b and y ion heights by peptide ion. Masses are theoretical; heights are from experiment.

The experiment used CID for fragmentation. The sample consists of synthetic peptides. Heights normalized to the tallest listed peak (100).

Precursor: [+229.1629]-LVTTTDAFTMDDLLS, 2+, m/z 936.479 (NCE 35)
343.254 (7) b1+
442.323 (19) b2+
543.370 (7) b3+
644.418 (7) b4+
693.312 (7) y6+
745.466 (15) b5+
794.360 (30) y7+
860.493 (30) b6+
1078.598 (100) b8+
1127.493 (4) y10+
1179.646 (19) b9+
1310.686 (15) b10+
1425.713 (4) b11+
1430.635 (7) y13+
1529.704 (4) y14+
1540.740 (19) b12+
1653.824 (4) b13+

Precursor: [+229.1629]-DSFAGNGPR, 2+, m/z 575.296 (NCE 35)
175.119 (9) y1+
250.632 (2) y5++
272.172 (11) y2+
329.193 (8) y3+
345.197 (62) b1+
403.201 (1) y8++
432.229 (27) b2+
443.236 (4) y4+
500.258 (19) y5+
571.295 (5) y6+
579.298 (11) b3+
650.335 (66) b4+
707.356 (28) b5+
718.363 (25) y7+
805.395 (100) y8+
821.399 (46) b6+
878.421 (43) b7+
975.473 (19) b8+

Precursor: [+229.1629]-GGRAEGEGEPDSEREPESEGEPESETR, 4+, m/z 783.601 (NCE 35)
250.661 (2) b3++
276.167 (22) y2+
286.179 (1) b4++
350.701 (15) b5++
359.672 (3) y6++
379.211 (3) b6++
443.733 (22) b7++
472.243 (9) b8++
492.241 (23) y4+
500.314 (1) b3+
536.765 (68) b9++
552.931 (17) b14+++
585.291 (4) b10++
595.945 (23) b15+++
621.284 (3) y5+
628.296 (2) b16+++
642.805 (100) b11++
671.310 (41) b17+++
673.789 (3) y12++
686.321 (5) b12++
687.294 (2) y18+++
700.394 (9) b5+
718.337 (51) y6+
743.335 (37) b19+++
750.842 (16) b13++
762.342 (10) b20+++
805.356 (82) b21+++
811.337 (1) y22+++
816.361 (22) y14++
828.892 (3) b14++
837.707 (5) b22+++
847.379 (3) y7+
880.882 (51) y15++
886.458 (6) b7+
893.414 (5) b15++
904.401 (26) y8+
909.732 (11) b24+++
924.398 (61) y16++
941.940 (1) b16++
943.479 (14) b8+
952.746 (92) b25+++
981.912 (3) y17++
986.429 (9) b26+++
1006.461 (4) b17++
1030.438 (59) y18++
1033.443 (4) y9+
1072.522 (6) b9+
1114.499 (5) b19++
1120.475 (15) y10+
1123.470 (17) y20++
1143.009 (3) b20++
1207.531 (10) b21++
1216.502 (13) y22++
1249.518 (1) y11+
1281.023 (1) y23++
1284.602 (2) b11+
1316.542 (2) y24++
1320.578 (1) b23++
1346.571 (16) y12+
1475.613 (3) y13+

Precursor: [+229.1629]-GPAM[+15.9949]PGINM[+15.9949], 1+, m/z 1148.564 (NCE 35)
384.244 (1) b2+
455.282 (23) b3+
547.254 (22) y5+
602.317 (94) b4+
694.290 (3) y6+
699.370 (2) b5+
756.391 (7) b6+
862.380 (19) y8+
869.475 (66) b7+
983.518 (100) b8+

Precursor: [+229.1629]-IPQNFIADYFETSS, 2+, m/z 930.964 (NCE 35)
294.130 (5) y3+
343.254 (100) b1+
423.172 (10) y4+
440.307 (10) b2+
568.366 (5) b3+
570.241 (19) y5+
682.409 (10) b4+
733.304 (14) y6+
829.477 (48) b5+
848.331 (43) y7+
919.368 (10) y8+
942.561 (38) b6+
1013.598 (38) b7+
1032.452 (14) y9+
1128.625 (38) b8+
1291.688 (38) b9+
1293.563 (57) y11+
1438.757 (10) b10+
1518.675 (14) y13+

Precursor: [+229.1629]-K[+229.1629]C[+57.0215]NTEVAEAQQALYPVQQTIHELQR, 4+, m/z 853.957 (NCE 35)
303.178 (2) y2+
341.685 (2) y5++
342.189 (1) y8+++
398.227 (1) y6++
416.262 (5) y3+
431.254 (1) b3++
481.778 (4) b4++
504.604 (2) y12+++
542.298 (1) y13+++
545.304 (11) y4+
546.300 (22) b5++
565.977 (1) y14+++
576.810 (4) y9++
587.428 (4) b1+
595.834 (38) b6++
608.664 (2) y15+++
626.344 (4) y10++
631.352 (39) b7++
651.350 (1) y16+++
674.870 (55) y11++
682.363 (25) y5+
695.874 (100) b8++
718.043 (3) y18+++
731.392 (50) b9++
741.722 (5) y19+++
747.459 (5) b2+
756.402 (27) y12++
774.745 (4) y20+++
795.447 (60) y6+
812.944 (9) y13++
817.759 (7) y21+++
859.451 (24) b11++
861.502 (2) b3+
889.456 (1) y23+++
894.969 (90) b12++
896.495 (47) y7+
912.492 (3) y15++
942.799 (4) y24+++
951.511 (85) b13++
956.841 (5) b21+++
962.549 (3) b4+
976.521 (2) y16++
999.855 (5) b22+++
1012.040 (4) y17++
1024.553 (13) y8+
1033.043 (55) b14++
1037.550 (3) b23+++
1076.561 (4) y18++
1080.236 (6) b24+++
1081.569 (4) b15++
1091.592 (3) b5+
1112.079 (2) y19++
1152.612 (10) y9+
1161.614 (4) y20++
1190.660 (3) b6+
1195.133 (4) b17++
1226.135 (2) y21++
1251.680 (5) y10+
1259.162 (2) b18++
1261.698 (4) b7+
1309.686 (1) b19++
1333.680 (2) y23++
1348.733 (54) y11+
1366.228 (2) b20++
1390.740 (3) b8+
1461.777 (2) b9+
1511.797 (7) y12+
1624.881 (1) y13+

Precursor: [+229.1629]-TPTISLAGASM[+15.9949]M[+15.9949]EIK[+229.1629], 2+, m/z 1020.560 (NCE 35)
331.218 (25) b1+
376.276 (50) y1+
489.360 (25) y2+
642.402 (50) b4+
729.434 (50) b5+
842.518 (50) b6+
855.454 (25) y14++
913.556 (100) b7+
970.577 (50) b8+
999.505 (50) y6+
1041.614 (50) b9+
1070.542 (25) y7+
1127.564 (50) y8+
1128.646 (25) b10+
1198.601 (25) y9+
1398.717 (25) y11+
1709.901 (25) y14+

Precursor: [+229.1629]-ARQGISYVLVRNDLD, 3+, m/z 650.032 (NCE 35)
378.240 (7) b5++
421.756 (21) b6++
503.288 (43) b7++
552.822 (93) b8++
553.796 (14) y9++
585.367 (14) b3+
597.312 (21) y10++
609.364 (100) b9++
632.300 (64) y5+
658.898 (29) b10++
731.368 (36) y6+
736.949 (7) b11++
755.473 (7) b5+
793.970 (7) b12++
824.444 (7) y14++
844.452 (79) y7+
851.484 (29) b13++
943.521 (29) y8+
1005.568 (7) b7+
1106.584 (7) y9+
1193.616 (7) y10+

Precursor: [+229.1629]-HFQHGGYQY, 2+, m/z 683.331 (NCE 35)
310.140 (4) y2+
367.229 (5) b1+
390.211 (5) b4++
418.722 (7) b5++
447.233 (18) b6++
473.203 (2) y3+
514.298 (26) b2+
528.764 (42) b7++
530.225 (1) y4+
587.246 (4) y5+
592.794 (100) b8++
642.356 (24) b3+
724.305 (15) y6+
779.415 (34) b4+
836.436 (10) b5+
852.363 (1) y7+
893.458 (9) b6+
999.432 (4) y8+
1056.521 (19) b7+

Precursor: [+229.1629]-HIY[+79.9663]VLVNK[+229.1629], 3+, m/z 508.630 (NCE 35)
245.663 (1) y2++
295.197 (9) y3++
351.739 (3) y4++
362.175 (10) b3++
367.229 (1) b1+
376.276 (14) y1+
401.273 (1) y5++
411.709 (86) b4++
468.251 (100) b5++
480.313 (2) b2+
490.319 (80) y2+
517.786 (14) b6++
574.807 (14) b7++
589.387 (30) y3+
702.471 (4) y4+
723.343 (2) b3+
822.411 (17) b4+
935.495 (16) b5+

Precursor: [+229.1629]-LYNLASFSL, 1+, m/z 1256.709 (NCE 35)
506.318 (20) b2+
620.361 (62) b3+
733.445 (73) b4+
804.482 (100) b5+
891.514 (91) b6+
914.462 (3) y8+
1038.582 (84) b7+
1125.614 (81) b8+

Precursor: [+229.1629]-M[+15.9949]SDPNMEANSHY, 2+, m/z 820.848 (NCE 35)
319.140 (10) y2+
377.206 (2) b1+
406.172 (6) y3+
464.238 (2) b2+
520.215 (5) y4+
579.265 (71) b3+
591.252 (15) y5+
676.317 (1) b4+
720.295 (7) y6+
730.311 (46) b11++
790.360 (13) b5+
851.335 (3) y7+
921.401 (8) b6+
1050.443 (18) b7+
1062.431 (100) y9+
1121.480 (14) b8+
1177.458 (2) y10+
1235.523 (15) b9+
1264.490 (4) y11+
1322.555 (23) b10+